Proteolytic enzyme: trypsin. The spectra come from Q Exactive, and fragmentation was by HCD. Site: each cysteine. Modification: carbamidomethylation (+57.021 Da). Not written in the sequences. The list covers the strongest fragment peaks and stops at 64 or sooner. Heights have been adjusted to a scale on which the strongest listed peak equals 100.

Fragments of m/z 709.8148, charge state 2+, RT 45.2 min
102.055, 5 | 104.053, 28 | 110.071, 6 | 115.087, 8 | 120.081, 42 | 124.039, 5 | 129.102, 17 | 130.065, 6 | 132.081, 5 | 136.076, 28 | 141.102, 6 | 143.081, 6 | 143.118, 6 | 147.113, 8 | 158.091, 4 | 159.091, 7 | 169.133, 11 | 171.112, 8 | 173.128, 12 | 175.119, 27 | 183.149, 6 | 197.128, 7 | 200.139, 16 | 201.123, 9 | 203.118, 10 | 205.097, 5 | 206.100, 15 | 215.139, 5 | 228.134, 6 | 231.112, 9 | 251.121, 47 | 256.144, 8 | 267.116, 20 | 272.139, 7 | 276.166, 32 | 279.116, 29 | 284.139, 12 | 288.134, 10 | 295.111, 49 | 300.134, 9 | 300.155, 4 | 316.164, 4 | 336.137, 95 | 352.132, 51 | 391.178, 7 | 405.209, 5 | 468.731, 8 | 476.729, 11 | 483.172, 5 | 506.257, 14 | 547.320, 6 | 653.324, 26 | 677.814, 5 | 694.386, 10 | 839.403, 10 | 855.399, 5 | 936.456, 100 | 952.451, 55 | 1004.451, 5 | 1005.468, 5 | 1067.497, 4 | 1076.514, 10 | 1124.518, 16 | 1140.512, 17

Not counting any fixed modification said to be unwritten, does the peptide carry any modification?
Yes - oxidation on M1.

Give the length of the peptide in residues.
The peptide has 11 residues.

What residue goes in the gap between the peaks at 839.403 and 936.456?
The two peaks differ by 97.053; this matches proline (P), residue mass 97.053.

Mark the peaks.
y7 936.456; int(FGM) 336.137; b3 352.132; b2 295.111; immonium F 120.081; y2 276.166; immonium M 104.053; y1 175.119; y5 653.324; a2 267.116; y9 1124.518; y4 506.257; int(PW) 284.139; b3-CH4SO 288.134; y6 839.403; b2-CH4SO 231.112; y7^2+ 468.731; int(PW-CO) 256.144; immonium W 159.091; immonium E 102.055; int(FG) 205.097; p-CH4SO^2+ 677.814; b4 483.172; y3 405.209; y8 1067.497; y1-NH3 158.091

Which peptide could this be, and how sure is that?
M[Oxidation]FGMPWFTETR (strong, 95%)

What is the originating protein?
Extracellular solute-binding protein family 1 (Cthe_1020, A3DE73, Acetivibrio thermocellus), residues 155 to 165.

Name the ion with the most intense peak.
You are looking at y7 at m/z 936.456, which corresponds to the last 7 residues (PWFTETR), charge 1+.

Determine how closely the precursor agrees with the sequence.
The calculated m/z is 709.8152, so the error is -0.6 ppm.